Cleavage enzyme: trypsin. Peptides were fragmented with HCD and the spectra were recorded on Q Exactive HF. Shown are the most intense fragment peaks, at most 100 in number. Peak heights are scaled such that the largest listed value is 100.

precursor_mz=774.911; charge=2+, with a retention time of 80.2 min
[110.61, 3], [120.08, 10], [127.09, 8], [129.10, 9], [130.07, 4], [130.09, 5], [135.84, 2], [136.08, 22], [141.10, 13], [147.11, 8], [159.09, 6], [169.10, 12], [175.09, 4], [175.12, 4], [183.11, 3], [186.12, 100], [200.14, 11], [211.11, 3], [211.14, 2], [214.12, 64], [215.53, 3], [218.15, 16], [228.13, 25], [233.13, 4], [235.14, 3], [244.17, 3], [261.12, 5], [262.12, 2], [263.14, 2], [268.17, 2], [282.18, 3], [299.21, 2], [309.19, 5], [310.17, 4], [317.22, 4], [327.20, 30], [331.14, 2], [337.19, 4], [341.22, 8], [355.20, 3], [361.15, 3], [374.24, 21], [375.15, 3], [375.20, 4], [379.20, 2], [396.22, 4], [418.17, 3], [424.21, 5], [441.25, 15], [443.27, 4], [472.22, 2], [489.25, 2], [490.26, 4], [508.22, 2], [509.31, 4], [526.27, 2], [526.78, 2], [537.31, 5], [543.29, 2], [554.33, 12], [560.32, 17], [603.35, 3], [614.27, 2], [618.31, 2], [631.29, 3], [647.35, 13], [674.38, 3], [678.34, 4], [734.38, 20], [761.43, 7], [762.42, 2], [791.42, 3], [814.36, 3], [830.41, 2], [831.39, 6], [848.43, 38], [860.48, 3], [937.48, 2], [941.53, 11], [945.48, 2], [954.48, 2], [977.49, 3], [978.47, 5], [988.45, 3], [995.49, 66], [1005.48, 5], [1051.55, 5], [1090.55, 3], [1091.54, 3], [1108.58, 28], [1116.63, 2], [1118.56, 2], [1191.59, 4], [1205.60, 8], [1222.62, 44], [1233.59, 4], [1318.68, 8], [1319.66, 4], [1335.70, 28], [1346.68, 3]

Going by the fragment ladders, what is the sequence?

The precursor at m/z 774.911, charge 2+, has a neutral mass of 1547.807 Da.

y series, C-terminal residue first, counted from water plus a proton (19.018):
y1 147.11: +128.09 = K
y2 218.15: +71.04 = A
y3 317.22: +99.07 = V
y4 374.24: +57.02 = G
y5 560.32: +186.08 = W
y6 647.35: +87.03 = S
y7 734.38: +87.03 = S
y8 848.43: +114.05 = N
y9 995.49: +147.06 = F
y10 1108.58: +113.09 = L/I
y11 1222.62: +114.04 = N
y12 1335.70: +113.08 = L/I
Difference between MH+ and the last y ion: 213.11 = possibly G + R, or N + V (order not shown)

b series read N-terminus first; origin at a proton (1.007):
b2 214.12: +213.11 = possibly G + R, or N + V (order not shown)
b3 327.20: +113.08 = L/I
b4 441.25: +114.05 = N
b5 554.33: +113.08 = L/I

So far the sequence reads [213.11 Da]LNLFNSSWGVAK, with masses in place of the unread parts. Any L could be I.

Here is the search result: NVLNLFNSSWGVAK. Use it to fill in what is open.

The gap of 213.11 is NV, calculated 213.111.
Its calculated mass is 1547.810 Da, and the precursor gives 1547.807.

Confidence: high
Interpreted peaks:
  120.08 Imm-F
  129.10 y1-H2O
  130.09 y1-NH3
  147.11 y1
  159.09 Imm-W
  186.12 a2
  200.14 y2-H2O
  214.12 b2
  218.15 y2
  228.13 int. LN
  262.12 int. FN
  299.21 a3
  309.19 b3-H2O
  310.17 b3-NH3
  317.22 y3
  327.20 b3
  331.14 int. SWG
  341.22 int. LNL
  361.15 int. SSW
  374.24 y4
  375.20 int. NLF
  418.17 int. SSWG
  441.25 b4
  489.25 y9-H2O++
  537.31 b5-NH3
  554.33 b5
  560.32 y5
  647.35 y6
  734.38 y7
  830.41 y8-H2O
  831.39 y8-NH3
  848.43 y8
  977.49 y9-H2O
  978.47 y9-NH3
  995.49 y9
  1091.54 y10-NH3
  1108.58 y10
  1205.60 y11-NH3
  1222.62 y11
  1318.68 y12-NH3
  1335.70 y12